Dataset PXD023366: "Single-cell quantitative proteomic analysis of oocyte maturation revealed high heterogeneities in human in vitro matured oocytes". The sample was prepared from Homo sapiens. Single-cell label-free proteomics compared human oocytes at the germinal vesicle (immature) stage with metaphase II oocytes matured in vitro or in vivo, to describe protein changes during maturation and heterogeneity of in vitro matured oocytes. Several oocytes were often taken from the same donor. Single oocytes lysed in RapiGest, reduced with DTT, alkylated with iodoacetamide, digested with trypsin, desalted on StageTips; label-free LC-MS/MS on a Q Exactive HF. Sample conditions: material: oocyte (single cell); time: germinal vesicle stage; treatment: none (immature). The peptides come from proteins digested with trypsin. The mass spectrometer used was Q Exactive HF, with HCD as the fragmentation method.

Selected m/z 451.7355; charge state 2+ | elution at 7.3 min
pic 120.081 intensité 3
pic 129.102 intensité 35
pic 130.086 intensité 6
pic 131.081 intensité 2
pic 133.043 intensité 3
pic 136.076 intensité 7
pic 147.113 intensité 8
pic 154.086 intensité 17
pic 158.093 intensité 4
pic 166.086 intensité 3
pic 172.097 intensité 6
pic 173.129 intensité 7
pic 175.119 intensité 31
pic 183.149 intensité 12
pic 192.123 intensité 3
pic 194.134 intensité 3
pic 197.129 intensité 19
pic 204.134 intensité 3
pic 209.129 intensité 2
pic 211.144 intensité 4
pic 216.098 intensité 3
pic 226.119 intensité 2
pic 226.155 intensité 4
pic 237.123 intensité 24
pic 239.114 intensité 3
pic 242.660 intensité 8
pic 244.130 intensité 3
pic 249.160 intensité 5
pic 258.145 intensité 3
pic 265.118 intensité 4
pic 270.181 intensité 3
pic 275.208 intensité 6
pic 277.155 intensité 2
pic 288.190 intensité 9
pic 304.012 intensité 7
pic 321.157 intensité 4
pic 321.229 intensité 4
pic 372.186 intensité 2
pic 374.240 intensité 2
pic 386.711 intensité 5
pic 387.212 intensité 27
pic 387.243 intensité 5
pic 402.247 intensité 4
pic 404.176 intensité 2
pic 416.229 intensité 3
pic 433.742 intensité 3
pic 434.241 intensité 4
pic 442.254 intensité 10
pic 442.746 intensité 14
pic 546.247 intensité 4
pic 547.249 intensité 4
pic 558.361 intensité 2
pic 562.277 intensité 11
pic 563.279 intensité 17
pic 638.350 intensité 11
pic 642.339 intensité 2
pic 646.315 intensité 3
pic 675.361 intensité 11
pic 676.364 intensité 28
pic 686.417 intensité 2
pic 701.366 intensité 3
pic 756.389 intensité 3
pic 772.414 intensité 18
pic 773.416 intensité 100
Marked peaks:
y1-17	158.093
y1	175.119
y4-18^2	265.118
y4	547.249
y5	646.315
Plausible peptides:
  KQVENER - 65%